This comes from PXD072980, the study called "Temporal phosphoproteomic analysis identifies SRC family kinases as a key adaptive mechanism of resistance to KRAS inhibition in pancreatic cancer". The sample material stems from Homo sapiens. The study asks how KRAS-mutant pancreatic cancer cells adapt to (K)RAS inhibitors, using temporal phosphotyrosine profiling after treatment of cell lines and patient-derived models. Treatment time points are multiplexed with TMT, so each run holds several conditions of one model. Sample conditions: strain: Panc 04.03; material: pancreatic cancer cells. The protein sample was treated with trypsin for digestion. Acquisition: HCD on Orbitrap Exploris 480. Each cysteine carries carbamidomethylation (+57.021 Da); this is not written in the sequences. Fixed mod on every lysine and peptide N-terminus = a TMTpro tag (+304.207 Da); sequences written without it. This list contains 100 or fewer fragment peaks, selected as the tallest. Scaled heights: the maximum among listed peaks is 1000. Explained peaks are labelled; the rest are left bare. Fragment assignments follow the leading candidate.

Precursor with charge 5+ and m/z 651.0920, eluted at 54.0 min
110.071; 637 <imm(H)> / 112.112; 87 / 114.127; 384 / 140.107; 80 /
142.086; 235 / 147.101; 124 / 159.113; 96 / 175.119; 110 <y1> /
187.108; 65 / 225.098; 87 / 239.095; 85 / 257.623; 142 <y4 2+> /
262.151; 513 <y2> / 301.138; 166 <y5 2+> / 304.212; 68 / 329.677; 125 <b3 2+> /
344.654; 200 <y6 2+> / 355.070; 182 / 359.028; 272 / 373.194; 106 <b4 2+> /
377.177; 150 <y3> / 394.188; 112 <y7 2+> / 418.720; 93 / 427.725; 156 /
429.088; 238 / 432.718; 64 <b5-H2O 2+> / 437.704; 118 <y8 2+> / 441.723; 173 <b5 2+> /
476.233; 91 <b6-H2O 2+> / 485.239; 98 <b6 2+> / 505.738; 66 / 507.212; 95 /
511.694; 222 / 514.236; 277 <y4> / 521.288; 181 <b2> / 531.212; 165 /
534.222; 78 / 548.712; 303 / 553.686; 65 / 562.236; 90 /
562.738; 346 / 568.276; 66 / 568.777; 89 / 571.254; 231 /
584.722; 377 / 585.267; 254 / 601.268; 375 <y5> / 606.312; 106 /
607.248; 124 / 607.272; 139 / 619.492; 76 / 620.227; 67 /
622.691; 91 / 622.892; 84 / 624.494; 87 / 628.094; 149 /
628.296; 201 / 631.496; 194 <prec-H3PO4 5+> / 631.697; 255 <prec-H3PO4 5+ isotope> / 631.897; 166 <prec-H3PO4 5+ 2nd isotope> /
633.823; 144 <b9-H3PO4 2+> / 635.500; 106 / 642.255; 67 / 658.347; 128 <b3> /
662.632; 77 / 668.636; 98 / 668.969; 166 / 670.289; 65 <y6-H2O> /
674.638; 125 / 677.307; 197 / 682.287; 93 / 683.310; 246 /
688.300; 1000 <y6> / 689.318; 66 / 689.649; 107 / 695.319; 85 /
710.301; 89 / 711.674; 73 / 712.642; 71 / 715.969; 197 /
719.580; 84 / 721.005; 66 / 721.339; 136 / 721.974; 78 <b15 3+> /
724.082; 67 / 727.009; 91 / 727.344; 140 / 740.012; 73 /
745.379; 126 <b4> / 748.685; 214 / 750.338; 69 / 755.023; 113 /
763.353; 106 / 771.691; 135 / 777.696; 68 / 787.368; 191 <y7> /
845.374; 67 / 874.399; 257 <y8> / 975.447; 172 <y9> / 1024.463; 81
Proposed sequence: SEHSHST(ph)TLPRDY(ph)STLTSVSSHDSR
P(correct): 25%
Other possibilities: SEHSHS(ph)TTLPRDY(ph)STLTSVSSHDSR (25%); SEHSHSTT(ph)LPRDY(ph)STLTSVSSHDSR (20%); SEHSHSTTLPRDY(ph)ST(ph)LTSVSSHDSR (10%)
Precursor neutral mass: 3250.424 Da